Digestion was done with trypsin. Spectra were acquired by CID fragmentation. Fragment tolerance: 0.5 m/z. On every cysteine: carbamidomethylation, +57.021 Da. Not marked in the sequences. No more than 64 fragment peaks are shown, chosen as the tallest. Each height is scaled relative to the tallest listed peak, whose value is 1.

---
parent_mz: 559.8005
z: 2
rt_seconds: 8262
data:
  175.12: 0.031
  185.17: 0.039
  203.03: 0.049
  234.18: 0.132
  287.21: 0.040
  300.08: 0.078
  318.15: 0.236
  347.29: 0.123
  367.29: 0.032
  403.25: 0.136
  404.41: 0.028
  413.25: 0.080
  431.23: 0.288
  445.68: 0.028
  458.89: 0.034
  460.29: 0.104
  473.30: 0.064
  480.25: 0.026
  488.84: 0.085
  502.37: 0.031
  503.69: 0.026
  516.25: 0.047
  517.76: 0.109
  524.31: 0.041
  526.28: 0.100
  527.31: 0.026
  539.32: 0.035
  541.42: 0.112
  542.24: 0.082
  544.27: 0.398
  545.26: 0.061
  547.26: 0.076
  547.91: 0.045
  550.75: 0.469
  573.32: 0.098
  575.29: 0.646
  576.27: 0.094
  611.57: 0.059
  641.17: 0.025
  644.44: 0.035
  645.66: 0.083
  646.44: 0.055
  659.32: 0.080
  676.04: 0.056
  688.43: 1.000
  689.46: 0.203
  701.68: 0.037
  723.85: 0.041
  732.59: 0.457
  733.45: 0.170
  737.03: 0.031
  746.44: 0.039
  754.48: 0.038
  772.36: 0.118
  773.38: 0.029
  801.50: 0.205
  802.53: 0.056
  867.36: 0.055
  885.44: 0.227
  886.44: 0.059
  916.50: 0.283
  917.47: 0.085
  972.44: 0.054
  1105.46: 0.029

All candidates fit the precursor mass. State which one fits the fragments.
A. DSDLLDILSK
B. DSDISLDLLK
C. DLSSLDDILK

Select A (DSDLLDILSK). Compare the matched b and y ions: 17 for A, 11 for B and 6 for C.

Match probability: 0.99
Identified fragments: 175.12 a_2+, 185.17 b_2-H2O+, 203.03 b_2+, 234.18 y_2+, 300.08 b_3-H2O+, 318.15 b_3+, 347.29 y_3+, 403.25 a_4+, 413.25 b_4-H2O+, 431.23 b_4+, 458.89 y_8++, 460.29 y_4+, 502.37 y_9++, 516.25 a_5+, 526.28 b_5-H2O+, 527.31 b_5-H2O+ isotope, 544.27 b_5+, 545.26 b_5+ isotope, 550.75 precursor-H2O++, 575.29 y_5+, 576.27 y_5+ isotope, 659.32 b_6+, 688.43 y_6+, 689.46 y_6+ isotope, 754.48 b_7-H2O+, 772.36 b_7+, 773.38 b_7+ isotope, 801.50 y_7+, 802.53 y_7+ isotope, 867.36 b_8-H2O+, 885.44 b_8+, 886.44 b_8+ isotope, 916.50 y_8+, 917.47 y_8+ isotope, 972.44 b_9+